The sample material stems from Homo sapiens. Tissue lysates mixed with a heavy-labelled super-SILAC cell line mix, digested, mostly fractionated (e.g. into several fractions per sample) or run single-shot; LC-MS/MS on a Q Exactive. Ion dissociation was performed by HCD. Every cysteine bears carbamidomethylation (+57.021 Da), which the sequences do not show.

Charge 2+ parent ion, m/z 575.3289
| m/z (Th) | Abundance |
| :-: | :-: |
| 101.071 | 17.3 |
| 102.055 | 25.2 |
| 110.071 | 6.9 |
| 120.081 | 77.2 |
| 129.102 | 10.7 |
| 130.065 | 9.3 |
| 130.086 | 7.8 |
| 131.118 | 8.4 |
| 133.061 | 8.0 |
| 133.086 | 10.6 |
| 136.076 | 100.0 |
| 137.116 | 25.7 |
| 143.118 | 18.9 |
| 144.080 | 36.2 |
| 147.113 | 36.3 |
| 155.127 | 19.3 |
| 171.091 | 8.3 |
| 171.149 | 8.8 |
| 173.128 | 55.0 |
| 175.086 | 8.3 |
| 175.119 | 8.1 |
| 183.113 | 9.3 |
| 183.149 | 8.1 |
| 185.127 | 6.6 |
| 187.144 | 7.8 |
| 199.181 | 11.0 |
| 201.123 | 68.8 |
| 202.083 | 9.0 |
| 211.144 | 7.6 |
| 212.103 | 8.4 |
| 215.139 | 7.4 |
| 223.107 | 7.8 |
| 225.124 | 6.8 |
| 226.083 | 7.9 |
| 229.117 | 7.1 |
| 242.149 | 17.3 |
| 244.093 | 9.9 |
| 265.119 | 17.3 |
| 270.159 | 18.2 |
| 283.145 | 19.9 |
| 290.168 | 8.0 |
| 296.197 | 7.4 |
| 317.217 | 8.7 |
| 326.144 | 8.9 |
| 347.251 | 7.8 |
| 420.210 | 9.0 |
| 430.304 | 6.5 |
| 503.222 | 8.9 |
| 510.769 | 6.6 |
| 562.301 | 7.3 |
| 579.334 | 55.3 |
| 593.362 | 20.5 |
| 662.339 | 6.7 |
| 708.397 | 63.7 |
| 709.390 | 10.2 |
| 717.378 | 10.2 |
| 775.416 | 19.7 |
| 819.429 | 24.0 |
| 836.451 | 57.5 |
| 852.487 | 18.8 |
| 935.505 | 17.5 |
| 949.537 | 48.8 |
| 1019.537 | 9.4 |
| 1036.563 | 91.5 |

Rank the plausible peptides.
ISLQDYIAVK
Estimated confidence: secure
Not ruled out: nothing close

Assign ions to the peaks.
{"y1": 147.113, "y3": 317.217, "y4": 430.304, "y5": 593.362, "y6": 708.397, "y7": 836.451, "y8": 949.537, "y9": 1036.563, "b2": 201.123, "y1-H2O": 129.102, "y1-NH3": 130.086, "y7-NH3": 819.429, "y9-NH3": 1019.537, "b2-H2O": 183.113, "b3-H2O": 296.197, "a2": 173.128, "internal IA": 185.127, "internal LQ": 242.149, "internal QD": 244.093, "Q immonium": 101.071, "Y immonium": 136.076}

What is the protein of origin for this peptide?
Small ribosomal subunit protein uS7 (RPS5, P46782), residues 33 to 42.

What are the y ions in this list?
y1, y3, y4, y5, y6, y7, y8 and y9.

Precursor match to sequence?
Computed m/z 575.3293, giving -0.8 ppm error.

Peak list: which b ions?
b2.